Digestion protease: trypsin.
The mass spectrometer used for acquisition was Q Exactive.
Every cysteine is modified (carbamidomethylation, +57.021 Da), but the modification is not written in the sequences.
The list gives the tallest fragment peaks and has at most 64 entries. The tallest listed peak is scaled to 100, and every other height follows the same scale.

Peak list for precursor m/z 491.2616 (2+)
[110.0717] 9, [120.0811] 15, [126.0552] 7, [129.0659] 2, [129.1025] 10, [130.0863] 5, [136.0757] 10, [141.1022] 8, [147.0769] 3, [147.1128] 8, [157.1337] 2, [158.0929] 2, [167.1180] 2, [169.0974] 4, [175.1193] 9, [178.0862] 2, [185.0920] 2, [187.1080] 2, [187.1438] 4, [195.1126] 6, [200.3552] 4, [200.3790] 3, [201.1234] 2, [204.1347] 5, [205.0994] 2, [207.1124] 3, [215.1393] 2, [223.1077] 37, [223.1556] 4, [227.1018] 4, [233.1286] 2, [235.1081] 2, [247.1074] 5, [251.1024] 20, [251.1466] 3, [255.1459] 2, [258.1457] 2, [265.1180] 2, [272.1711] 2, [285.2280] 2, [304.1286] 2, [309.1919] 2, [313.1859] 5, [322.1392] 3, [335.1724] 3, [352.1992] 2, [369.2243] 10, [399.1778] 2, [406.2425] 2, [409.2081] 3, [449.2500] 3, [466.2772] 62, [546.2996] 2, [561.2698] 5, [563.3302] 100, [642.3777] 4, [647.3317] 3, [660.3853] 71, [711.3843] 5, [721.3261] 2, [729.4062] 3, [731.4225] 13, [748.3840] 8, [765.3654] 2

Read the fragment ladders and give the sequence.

The precursor has m/z 491.2616 and charge 2+, which gives a neutral mass of 980.509 Da.

y ladder from the C-terminus, baseline water + proton = 19.018:
y1 175.1193: +156.1015 = R
y2 272.1711: +97.0518 = P
y3 369.2243: +97.0532 = P
y4 466.2772: +97.0529 = P
y5 563.3302: +97.0530 = P
y6 660.3853: +97.0551 = P
y7 731.4225: +71.0372 = A
MH+ - last y ion: 250.09 = a gap (could be S + Y, in either order)

b ladder, starting at 1.007 for a proton, read from the N-terminus:
b2 251.1024: +250.0951 = a gap (could be S + Y, in either order)
b3 322.1392: +71.0368 = A

Putting the steps together: [250.0951]APPPPPR. This is not a full sequence.

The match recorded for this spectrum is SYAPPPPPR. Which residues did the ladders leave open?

Gap 250.0951 -> SY (250.095)
Whole peptide: calculated 980.508 Da, measured 980.509.

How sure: 99%
Matched peaks: 563.3302 -> y5, 660.3853 -> y6, 466.2772 -> y4, 223.1077 -> a2, 251.1024 -> b2, 731.4225 -> y7, 369.2243 -> y3, 136.0757 -> imm. Y, 175.1193 -> y1, 141.1022 -> AP-CO internal, 195.1126 -> PP internal, 169.0974 -> AP internal, 449.2500 -> y4-NH3, 322.1392 -> b3, 207.1124 -> YA-CO internal, 167.1180 -> PP-CO internal, 352.1992 -> y3-NH3, 546.2996 -> y5-NH3, 158.0929 -> y1-NH3, 272.1711 -> y2, 255.1459 -> y2-NH3, 304.1286 -> b3-H2O, 235.1081 -> YA internal